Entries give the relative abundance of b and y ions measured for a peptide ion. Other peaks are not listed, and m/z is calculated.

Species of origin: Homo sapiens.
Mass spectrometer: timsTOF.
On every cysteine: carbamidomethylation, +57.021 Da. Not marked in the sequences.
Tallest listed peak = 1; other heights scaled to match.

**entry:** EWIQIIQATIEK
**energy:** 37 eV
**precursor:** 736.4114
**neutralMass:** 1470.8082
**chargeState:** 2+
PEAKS
915.551/1.000 <y8>
802.467/0.793 <y7>
689.383/0.581 <y6>
316.129/0.258 <b2>
1043.609/0.231 <y9>
429.213/0.201 <b3>
1156.694/0.201 <y10>
1083.583/0.190 <b9>
1342.773/0.185 <y11>
389.239/0.178 <y3>
490.287/0.169 <y4>
557.272/0.166 <b4>
561.324/0.117 <y5>
276.155/0.114 <y2>
982.536/0.085 <b8>
670.356/0.076 <b5>
783.440/0.067 <b6>
END

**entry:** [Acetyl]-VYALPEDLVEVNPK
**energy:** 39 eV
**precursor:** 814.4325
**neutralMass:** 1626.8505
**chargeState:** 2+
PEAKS
376.187/1.000 <b3>
1139.594/0.579 <y10>
305.150/0.326 <b2>
489.271/0.172 <b4>
1252.678/0.125 <y11>
1323.715/0.117 <y12>
586.324/0.102 <b5>
685.388/0.100 <y6>
1171.588/0.098 <b10>
457.277/0.077 <y4>
586.320/0.075 <y5>
913.499/0.071 <y8>
358.208/0.068 <y3>
244.166/0.063 <y2>
1042.546/0.048 <b9>
1042.542/0.046 <y9>
830.393/0.045 <b7>
1486.779/0.031 <y13>
798.472/0.028 <y7>
943.477/0.024 <b8>
END

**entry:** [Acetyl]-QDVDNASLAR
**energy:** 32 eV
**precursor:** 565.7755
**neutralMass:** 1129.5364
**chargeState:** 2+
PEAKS
746.379/1.000 <y7>
631.352/0.817 <y6>
446.272/0.636 <y4>
845.448/0.457 <y8>
517.309/0.438 <y5>
359.240/0.222 <y3>
246.156/0.175 <y2>
960.474/0.169 <y9>
500.199/0.167 <b4>
685.279/0.117 <b6>
614.242/0.109 <b5>
385.172/0.103 <b3>
286.103/0.097 <b2>
END

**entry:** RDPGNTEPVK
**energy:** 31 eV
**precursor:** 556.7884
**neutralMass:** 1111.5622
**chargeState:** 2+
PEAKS
770.343/1.000 <b7>
540.253/0.607 <b5>
343.234/0.592 <y3>
956.468/0.492 <y9>
426.210/0.456 <b4>
272.135/0.387 <b2>
641.300/0.361 <b6>
966.464/0.293 <b9>
744.389/0.178 <y7>
841.441/0.141 <y8>
END

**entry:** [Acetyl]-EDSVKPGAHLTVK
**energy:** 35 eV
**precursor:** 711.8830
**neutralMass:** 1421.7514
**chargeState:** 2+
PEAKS
347.229/1.000 <y3>
725.430/0.727 <y7>
374.119/0.680 <b3>
822.483/0.653 <y8>
473.188/0.640 <b4>
287.087/0.593 <b2>
460.313/0.560 <y4>
1276.653/0.513 <b12>
826.394/0.447 <b8>
1049.647/0.447 <y10>
597.372/0.427 <y5>
963.453/0.307 <b9>
1076.537/0.280 <b10>
950.578/0.233 <y9>
1177.585/0.207 <b11>
END

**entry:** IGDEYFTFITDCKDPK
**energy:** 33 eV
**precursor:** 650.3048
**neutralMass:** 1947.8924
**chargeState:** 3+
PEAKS
767.866/1.000 <y12 2+>
918.411/0.688 <y15 2+>
612.800/0.676 <y10 2+>
432.200/0.592 <y7 2+>
863.393/0.584 <y7>
686.334/0.581 <y11 2+>
244.166/0.519 <y2>
359.193/0.448 <y3>
286.140/0.438 <b3>
415.182/0.408 <b4>
762.345/0.408 <y6>
832.387/0.320 <y13 2+>
889.901/0.291 <y14 2+>
976.477/0.283 <y8>
562.276/0.254 <y9 2+>
973.430/0.213 <b8>
487.287/0.206 <y4>
578.246/0.206 <b5>
647.318/0.202 <y5>
853.374/0.188 <b14 2+>
1123.545/0.188 <y9>
725.314/0.180 <b6>
1371.661/0.173 <y11>
1224.593/0.154 <y10>
1086.514/0.092 <b9>
END

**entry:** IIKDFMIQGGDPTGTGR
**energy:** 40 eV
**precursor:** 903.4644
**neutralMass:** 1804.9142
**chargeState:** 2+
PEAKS
588.310/1.000 <y6>
1189.563/0.920 <y12>
989.549/0.788 <b8>
861.490/0.734 <b7>
748.406/0.726 <b6>
1451.658/0.699 <y14>
491.257/0.646 <y5>
817.380/0.540 <y9>
1058.522/0.460 <y11>
1336.631/0.372 <y13>
1218.619/0.327 <b11>
617.366/0.292 <b5>
703.337/0.292 <y7>
945.438/0.274 <y10>
END

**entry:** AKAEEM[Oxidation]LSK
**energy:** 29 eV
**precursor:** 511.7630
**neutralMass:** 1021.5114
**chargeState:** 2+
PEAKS
623.307/1.000 <y5>
676.297/0.918 <b6>
876.413/0.697 <b8>
823.387/0.664 <y7>
529.262/0.631 <b5>
752.349/0.418 <y6>
END

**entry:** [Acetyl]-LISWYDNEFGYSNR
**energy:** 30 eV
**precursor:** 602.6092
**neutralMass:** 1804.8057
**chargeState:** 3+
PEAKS
743.347/1.000 <y6>
539.257/0.870 <y4>
596.279/0.594 <y5>
872.390/0.594 <y7>
376.194/0.473 <y3>
289.162/0.406 <y2>
542.297/0.391 <b4>
820.388/0.333 <b6>
934.430/0.333 <b7>
1101.460/0.329 <y9>
1063.473/0.300 <b8>
705.361/0.222 <b5>
356.218/0.213 <b3>
986.433/0.188 <y8>
END

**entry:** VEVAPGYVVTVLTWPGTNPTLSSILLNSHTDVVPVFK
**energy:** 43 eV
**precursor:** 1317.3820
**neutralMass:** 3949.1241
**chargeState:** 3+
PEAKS
1311.700/1.000 <y24 2+>
490.302/0.845 <y4>
1128.605/0.804 <y10>
904.514/0.773 <y8>
1418.766/0.670 <y26 2+>
914.498/0.619 <b9>
1218.660/0.546 <y23 2+>
1227.698/0.546 <b12>
294.181/0.495 <y2>
1114.614/0.278 <b11>
END

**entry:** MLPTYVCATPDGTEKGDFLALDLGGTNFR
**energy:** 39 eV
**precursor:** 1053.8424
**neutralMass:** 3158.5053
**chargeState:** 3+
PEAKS
532.280/1.000 <y10 2+>
764.405/0.981 <y7>
245.132/0.906 <b2>
705.364/0.831 <b6>
1062.024/0.763 <y20 2+>
918.911/0.750 <b17 2+>
1228.082/0.681 <y23 2+>
443.232/0.656 <b4>
936.432/0.600 <b8>
1037.479/0.513 <b9>
955.984/0.506 <y18 2+>
651.321/0.494 <y6>
662.356/0.488 <y12 2+>
1312.125/0.481 <b25 2+>
992.516/0.475 <y9>
1362.648/0.469 <b26 2+>
1458.198/0.425 <y27 2+>
1084.506/0.406 <b20 2+>
594.299/0.394 <y5>
606.296/0.387 <b5>
1198.561/0.381 <b22 2+>
1495.754/0.375 <y14>
1514.740/0.375 <y28 2+>
1277.616/0.350 <y24 2+>
1249.559/0.337 <b11>
1407.628/0.337 <b13>
537.278/0.325 <y4>
865.395/0.325 <b7>
1112.548/0.319 <y21 2+>
1063.553/0.300 <y10>
879.432/0.269 <y8>
1048.987/0.256 <b19 2+>
1148.066/0.219 <y22 2+>
992.445/0.206 <b18 2+>
END

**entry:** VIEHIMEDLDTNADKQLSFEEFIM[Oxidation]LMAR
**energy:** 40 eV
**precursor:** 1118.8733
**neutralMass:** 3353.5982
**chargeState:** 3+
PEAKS
983.483/1.000 <b17 2+>
1030.003/0.961 <y17 2+>
741.351/0.749 <b13 2+>
1155.554/0.671 <y9>
879.950/0.665 <y14 2+>
967.455/0.658 <b8>
490.281/0.645 <y4>
592.345/0.619 <b5>
1252.096/0.619 <y21 2+>
479.261/0.606 <b4>
1080.527/0.484 <y18 2+>
1229.576/0.484 <b21 2+>
637.316/0.432 <y5>
1194.582/0.413 <y20 2+>
723.386/0.406 <b6>
1555.232/0.277 <b26 2+>
1382.137/0.219 <y23 2+>
1303.110/0.200 <b22 2+>
897.469/0.194 <y7>
1302.622/0.181 <y10>
END

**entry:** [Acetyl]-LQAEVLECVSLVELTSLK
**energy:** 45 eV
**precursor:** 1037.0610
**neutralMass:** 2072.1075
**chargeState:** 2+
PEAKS
825.435/1.000 <b7>
1377.729/0.614 <y12>
789.472/0.557 <y7>
484.240/0.545 <b4>
583.309/0.511 <b5>
1084.534/0.500 <b9>
696.393/0.438 <b6>
355.198/0.426 <b3>
284.160/0.415 <b2>
347.229/0.364 <y3>
1248.687/0.341 <y11>
1589.882/0.318 <y14>
902.556/0.295 <y8>
989.588/0.290 <y9>
1088.656/0.261 <y10>
561.361/0.227 <y5>
1490.813/0.216 <y13>
690.403/0.210 <y6>
985.466/0.176 <b8>
1625.845/0.165 <b14>
END

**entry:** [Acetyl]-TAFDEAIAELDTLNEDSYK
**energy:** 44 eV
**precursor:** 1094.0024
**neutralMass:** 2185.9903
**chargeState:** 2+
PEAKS
641.278/1.000 <y5>
861.399/0.933 <b8>
1397.643/0.899 <y12>
790.362/0.765 <b7>
1103.526/0.706 <b10>
512.235/0.655 <y4>
1084.479/0.613 <y9>
477.198/0.580 <b4>
969.452/0.580 <y8>
990.441/0.521 <b9>
755.321/0.471 <y6>
606.241/0.454 <b5>
1326.606/0.420 <y11>
677.278/0.370 <b6>
1197.563/0.353 <y10>
868.405/0.227 <y7>
END